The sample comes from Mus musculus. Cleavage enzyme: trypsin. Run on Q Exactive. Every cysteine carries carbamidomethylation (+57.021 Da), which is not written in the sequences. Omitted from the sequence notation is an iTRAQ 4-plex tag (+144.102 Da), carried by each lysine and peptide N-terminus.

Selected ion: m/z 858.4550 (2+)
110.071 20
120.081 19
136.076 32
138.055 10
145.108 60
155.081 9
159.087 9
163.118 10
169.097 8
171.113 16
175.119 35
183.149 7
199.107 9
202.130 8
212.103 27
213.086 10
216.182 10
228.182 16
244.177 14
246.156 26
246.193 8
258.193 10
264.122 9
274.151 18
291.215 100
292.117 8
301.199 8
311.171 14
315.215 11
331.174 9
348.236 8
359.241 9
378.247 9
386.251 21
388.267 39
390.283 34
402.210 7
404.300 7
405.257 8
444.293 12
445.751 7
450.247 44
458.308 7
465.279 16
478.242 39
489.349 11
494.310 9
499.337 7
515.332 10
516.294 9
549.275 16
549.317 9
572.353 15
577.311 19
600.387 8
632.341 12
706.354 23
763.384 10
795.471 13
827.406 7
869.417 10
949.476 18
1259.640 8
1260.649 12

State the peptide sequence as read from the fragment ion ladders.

A precursor at m/z 858.4550 with charge 2+ means a neutral mass of 1714.895 Da.

y series, C-terminal end first, starting from the mass of water plus a proton (19.018):
y1 291.215: +272.197 = K(+144.10)
y2 390.283: +99.068 = V
y3 489.349: +99.066 = V
Remainder from the last y ion to MH+: 1226.55 = an open gap

Starting from a proton (1.007), the b series reads from the N-terminus:
b1 274.151: +273.144 = E with the terminal +144.10
b2 331.174: +57.023 = G
b3 478.242: +147.068 = F
b4 577.311: +99.069 = V
b5 706.354: +129.043 = E
b6 869.417: +163.063 = Y

Across the two ladders, b 869.417 to the complement of y 489.349: 358.14 = an open gap

Result: EGFVEY[358.14]VVK, incomplete where a mass is shown.

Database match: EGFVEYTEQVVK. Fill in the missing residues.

The gap of 358.14 is TEQ, calculated 358.149.
Whole peptide: calculated 1714.902 Da, measured 1714.895.

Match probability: 0.99
Peak identities: immonium F 120.081; immonium Y 136.076; cleaved tag 145.108; a1 246.156; b1 274.151; y1 291.215; b2 331.174; y2 390.283; a3 450.247; b3 478.242; y3 489.349; a4 549.317; b4 577.311; y4-NH3 600.387; b5 706.354; b6 869.417